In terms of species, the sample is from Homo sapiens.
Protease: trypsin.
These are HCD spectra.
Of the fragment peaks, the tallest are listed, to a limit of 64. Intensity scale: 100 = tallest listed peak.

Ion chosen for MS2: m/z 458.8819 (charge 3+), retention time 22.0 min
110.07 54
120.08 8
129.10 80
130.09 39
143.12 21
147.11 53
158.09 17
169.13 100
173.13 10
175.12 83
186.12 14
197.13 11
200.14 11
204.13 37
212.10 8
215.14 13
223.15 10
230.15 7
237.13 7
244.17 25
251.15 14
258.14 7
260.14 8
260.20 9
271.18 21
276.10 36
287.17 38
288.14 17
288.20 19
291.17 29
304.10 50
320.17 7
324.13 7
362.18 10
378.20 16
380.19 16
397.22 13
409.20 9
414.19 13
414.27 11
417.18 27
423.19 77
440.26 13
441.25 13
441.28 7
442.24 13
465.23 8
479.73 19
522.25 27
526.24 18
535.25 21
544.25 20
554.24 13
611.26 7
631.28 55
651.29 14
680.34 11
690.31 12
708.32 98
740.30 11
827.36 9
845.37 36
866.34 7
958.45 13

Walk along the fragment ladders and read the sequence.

The neutral mass of the precursor (m/z 458.8819, 3+) is 1373.624 Da.

With water plus a proton (19.018) as the starting point, the y ladder from the C-terminus reads:
y1 147.11: +128.09 = K
y2 204.13: +57.02 = G
y3 291.17: +87.04 = S
y4 378.20: +87.03 = S
y5 465.23: +87.03 = S
y6 522.25: +57.02 = G
y7 651.29: +129.04 = E
y8 708.32: +57.03 = G
y9 845.37: +137.05 = H
y10 958.45: +113.08 = L/I
Subtract the last y ion from the whole peptide (MH+): 416.18 = an unread stretch

Starting from a proton (1.007), the b series reads from the N-terminus:
b2 288.14: +287.13 = possibly M + R, or T + W
b3 417.18: +129.04 = E

These singly charged ions give only part of the sequence: <287.13>ELHGEGSSSGK. L stands for leucine or isoleucine, which have the same mass.

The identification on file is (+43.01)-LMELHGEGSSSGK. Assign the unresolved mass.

287.13: (+43.01)-LM, 287.130 by calculation
Its calculated mass is 1373.625 Da, and the precursor gives 1373.624.

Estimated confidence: 0.99
Annotated peaks:
* 708.32 = y8
* 129.10 = a1
* 423.19 = y9²⁺
* 110.07 = imm H
* 147.11 = y1
* 130.09 = y1-NH3
* 204.13 = y2
* 845.37 = y9
* 291.17 = y3
* 522.25 = y6
* 417.18 = b3
* 535.25 = y11-H2O²⁺
* 544.25 = y11²⁺
* 479.73 = y10²⁺
* 288.14 = b2
* 378.20 = y4
* 380.19 = int(ELH)
* 186.12 = y2-H2O
* 251.15 = int(LH)
* 651.29 = y7
* 958.45 = y10
* 414.19 = y9-H2O²⁺
* 690.31 = y8-H2O
* 362.18 = int(ELH-H2O)
* 223.15 = int(LH-CO)
* 827.36 = y9-H2O
* 260.14 = a2
* 465.23 = y5
* 324.13 = int(HGE)